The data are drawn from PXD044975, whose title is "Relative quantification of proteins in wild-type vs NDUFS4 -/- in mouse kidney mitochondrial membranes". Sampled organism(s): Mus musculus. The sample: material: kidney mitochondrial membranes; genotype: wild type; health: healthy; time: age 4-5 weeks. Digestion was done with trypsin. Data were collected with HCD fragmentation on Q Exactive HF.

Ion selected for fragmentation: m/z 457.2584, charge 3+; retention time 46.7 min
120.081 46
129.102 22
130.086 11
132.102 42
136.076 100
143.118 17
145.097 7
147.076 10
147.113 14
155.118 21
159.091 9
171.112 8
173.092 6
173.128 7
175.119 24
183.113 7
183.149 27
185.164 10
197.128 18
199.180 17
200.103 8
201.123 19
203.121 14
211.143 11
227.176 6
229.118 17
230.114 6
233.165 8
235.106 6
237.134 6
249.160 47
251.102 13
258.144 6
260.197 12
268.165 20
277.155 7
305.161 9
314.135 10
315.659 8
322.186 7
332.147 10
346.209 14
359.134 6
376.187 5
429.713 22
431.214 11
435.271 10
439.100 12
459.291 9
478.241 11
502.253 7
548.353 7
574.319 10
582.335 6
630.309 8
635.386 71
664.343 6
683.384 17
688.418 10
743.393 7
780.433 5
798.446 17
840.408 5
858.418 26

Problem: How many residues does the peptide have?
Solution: Peptide length = 13 residues.

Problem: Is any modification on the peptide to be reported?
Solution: No modification to report.

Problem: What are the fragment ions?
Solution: y_1 +L = 132.10, b_3 +GHH = 332.15, b_4 +V = 431.21, b_5 +A = 502.25, b_6 +Q = 630.31, b_6^2 = 315.66, b_7 +L = 743.39, b_8 +D = 858.42, b_8^2 = 429.71, b_9^2 +P = 478.24, y_2-H2O = 227.18, b_3-H2O = 314.14, b_8-H2O = 840.41

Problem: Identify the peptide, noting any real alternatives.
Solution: GHHVAQLDPLGIL (99%)

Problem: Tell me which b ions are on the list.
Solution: b3, b4, b5, b6, b7, b8 and b9.

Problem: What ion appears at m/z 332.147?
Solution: The m/z 332.147 peak is b_3, meaning the first 3 residues (GHH), charge 1+.